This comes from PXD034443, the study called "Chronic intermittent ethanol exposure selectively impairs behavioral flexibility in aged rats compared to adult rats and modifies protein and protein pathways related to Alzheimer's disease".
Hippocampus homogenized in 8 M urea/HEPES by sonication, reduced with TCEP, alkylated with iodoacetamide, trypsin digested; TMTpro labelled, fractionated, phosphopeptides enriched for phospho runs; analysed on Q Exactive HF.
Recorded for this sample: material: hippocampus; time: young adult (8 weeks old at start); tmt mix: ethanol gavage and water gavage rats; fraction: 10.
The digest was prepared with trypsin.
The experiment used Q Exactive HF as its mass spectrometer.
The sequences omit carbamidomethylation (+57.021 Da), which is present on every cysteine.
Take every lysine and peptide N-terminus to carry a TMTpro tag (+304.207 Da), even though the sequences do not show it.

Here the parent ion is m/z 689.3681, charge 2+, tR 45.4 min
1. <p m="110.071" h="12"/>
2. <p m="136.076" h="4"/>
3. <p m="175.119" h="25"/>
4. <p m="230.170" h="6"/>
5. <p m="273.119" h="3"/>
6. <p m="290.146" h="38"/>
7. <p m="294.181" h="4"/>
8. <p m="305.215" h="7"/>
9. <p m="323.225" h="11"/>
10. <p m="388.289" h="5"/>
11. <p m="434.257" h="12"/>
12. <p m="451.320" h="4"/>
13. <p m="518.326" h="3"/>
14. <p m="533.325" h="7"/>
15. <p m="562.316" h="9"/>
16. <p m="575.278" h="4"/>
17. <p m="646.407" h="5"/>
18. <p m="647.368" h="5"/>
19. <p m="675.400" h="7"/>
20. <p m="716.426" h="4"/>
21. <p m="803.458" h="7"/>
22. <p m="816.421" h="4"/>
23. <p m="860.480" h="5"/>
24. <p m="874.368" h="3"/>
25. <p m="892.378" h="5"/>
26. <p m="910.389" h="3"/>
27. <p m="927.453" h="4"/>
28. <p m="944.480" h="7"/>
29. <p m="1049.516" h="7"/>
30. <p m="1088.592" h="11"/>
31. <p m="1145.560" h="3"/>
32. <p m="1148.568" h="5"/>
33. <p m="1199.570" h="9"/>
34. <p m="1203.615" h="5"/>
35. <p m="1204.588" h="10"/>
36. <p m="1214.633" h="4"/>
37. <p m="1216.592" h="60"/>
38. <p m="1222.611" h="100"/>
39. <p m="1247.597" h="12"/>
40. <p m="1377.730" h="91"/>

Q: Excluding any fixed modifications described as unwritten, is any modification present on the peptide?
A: Yes; deamidation on N7.

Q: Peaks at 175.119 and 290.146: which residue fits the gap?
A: The spacing of 115.027 matches aspartate (D), whose residue mass is 115.027.

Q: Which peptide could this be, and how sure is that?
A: EQLQGLN[Deamidated]DR
Estimated confidence: very high

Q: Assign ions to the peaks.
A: 175.119 [y_1] | 273.119 [y_2-NH3] | 290.146 [y_2] | 305.215 [tag ion] | 434.257 [b_1] | 562.316 [b_2] | 575.278 [y_5] | 675.400 [b_3] | 803.458 [b_4] | 816.421 [y_7] | 860.480 [b_5] | 927.453 [y_8-NH3] | 944.480 [y_8] | 1088.592 [b_7] | 1203.615 [b_8] | 1377.730 [parent]

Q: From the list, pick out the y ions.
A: y1, y2, y5, y7 and y8.

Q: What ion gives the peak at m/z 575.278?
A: At m/z 575.278: y_5, corresponding to the last 5 residues (GLNDR), charge 1+.

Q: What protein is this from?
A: Alpha-internexin (Ina, P23565), residues 96 to 104 (not unique: other genes encoding it, 1).

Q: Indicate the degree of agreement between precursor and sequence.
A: The computed m/z is 689.3683; the error is therefore -0.3 ppm.